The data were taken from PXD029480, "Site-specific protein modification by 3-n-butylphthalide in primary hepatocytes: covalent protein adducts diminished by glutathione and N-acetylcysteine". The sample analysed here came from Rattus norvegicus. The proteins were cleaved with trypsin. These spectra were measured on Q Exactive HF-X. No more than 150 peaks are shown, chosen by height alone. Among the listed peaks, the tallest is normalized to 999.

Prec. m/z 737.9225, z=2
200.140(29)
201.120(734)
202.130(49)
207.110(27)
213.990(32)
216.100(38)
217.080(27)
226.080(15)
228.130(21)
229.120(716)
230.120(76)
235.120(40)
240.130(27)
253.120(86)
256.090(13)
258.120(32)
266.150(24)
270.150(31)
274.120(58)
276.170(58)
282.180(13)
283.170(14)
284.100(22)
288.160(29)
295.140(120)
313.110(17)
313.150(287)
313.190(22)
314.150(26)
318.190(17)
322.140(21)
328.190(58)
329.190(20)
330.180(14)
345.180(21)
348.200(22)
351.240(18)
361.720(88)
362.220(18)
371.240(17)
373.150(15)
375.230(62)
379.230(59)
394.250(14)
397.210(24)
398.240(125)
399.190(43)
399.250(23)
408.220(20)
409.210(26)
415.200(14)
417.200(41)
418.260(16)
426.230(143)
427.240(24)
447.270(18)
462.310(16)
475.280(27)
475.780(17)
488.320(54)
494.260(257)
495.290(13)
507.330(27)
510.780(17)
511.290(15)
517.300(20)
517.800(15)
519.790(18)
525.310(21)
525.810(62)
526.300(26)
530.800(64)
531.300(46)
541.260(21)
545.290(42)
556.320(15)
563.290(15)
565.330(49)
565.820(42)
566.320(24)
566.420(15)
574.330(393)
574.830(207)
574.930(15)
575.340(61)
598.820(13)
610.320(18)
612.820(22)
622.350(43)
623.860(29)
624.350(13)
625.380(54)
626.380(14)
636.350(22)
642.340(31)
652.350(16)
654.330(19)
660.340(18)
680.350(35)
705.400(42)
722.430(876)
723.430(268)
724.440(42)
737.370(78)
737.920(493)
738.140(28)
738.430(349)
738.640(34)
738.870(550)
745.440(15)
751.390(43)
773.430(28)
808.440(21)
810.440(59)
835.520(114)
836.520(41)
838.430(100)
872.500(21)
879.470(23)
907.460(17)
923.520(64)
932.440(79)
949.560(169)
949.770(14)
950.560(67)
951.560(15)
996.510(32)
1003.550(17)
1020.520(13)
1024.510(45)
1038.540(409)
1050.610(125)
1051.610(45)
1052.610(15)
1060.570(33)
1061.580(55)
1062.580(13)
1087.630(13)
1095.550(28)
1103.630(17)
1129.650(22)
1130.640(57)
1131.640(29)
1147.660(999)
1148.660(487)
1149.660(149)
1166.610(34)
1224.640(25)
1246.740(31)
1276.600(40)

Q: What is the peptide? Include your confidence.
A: DLVPTNLPHLVTR
P(correct): 99%

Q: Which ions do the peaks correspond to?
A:
| m/z | ion |
|---|---|
| 201.120 | a2 |
| 216.100 | int. TN |
| 229.120 | b2 |
| 235.120 | int. PH |
| 276.170 | y2 |
| 295.140 | int. PTN-H2O |
| 313.150 | int. PTN |
| 314.150 | int. PTN M+1 |
| 328.190 | b3 |
| 329.190 | b3 M+1 |
| 361.720 | y6^2+ |
| 362.220 | y6^2+ M+1 |
| 375.230 | y3 |
| 418.260 | y7^2+ |
| 447.270 | int. PHLV |
| 475.280 | y8^2+ |
| 475.780 | y8^2+ M+1 |
| 488.320 | y4 |
| 494.260 | b9^2+ |
| 517.300 | y9-NH3^2+ |
| 517.800 | y9-NH3^2+ M+1 |
| 525.810 | y9^2+ |
| 565.330 | y10-H2O^2+ |
| 565.820 | y10-NH3^2+ |
| 566.320 | y10-NH3^2+ M+1 |
| 574.330 | y10^2+ |
| 574.830 | y10^2+ M+1 |
| 623.860 | y11^2+ |
| 625.380 | y5 |
| 626.380 | y5 M+1 |
| 705.400 | y6-NH3 |
| 722.430 | y6 |
| 723.430 | y6 M+1 |
| 724.440 | y6 M+2 |
| 737.920 | p^2+ |
| 835.520 | y7 |
| 836.520 | y7 M+1 |
| 949.560 | y8 |
| 950.560 | y8 M+1 |
| 951.560 | y8 M+2 |
| 1050.610 | y9 |
| 1051.610 | y9 M+1 |
| 1052.610 | y9 M+2 |
| 1129.650 | y10-H2O |
| 1130.640 | y10-NH3 |
| 1131.640 | y10-NH3 M+1 |
| 1147.660 | y10 |
| 1148.660 | y10 M+1 |
| 1149.660 | y10 M+2 |
| 1246.740 | y11 |

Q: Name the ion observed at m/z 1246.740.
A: m/z 1246.740 is assigned as y11, that is, the last 11 residues (VPTNLPHLVTR), charge 1+.

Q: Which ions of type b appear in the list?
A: b2, b3 and b9.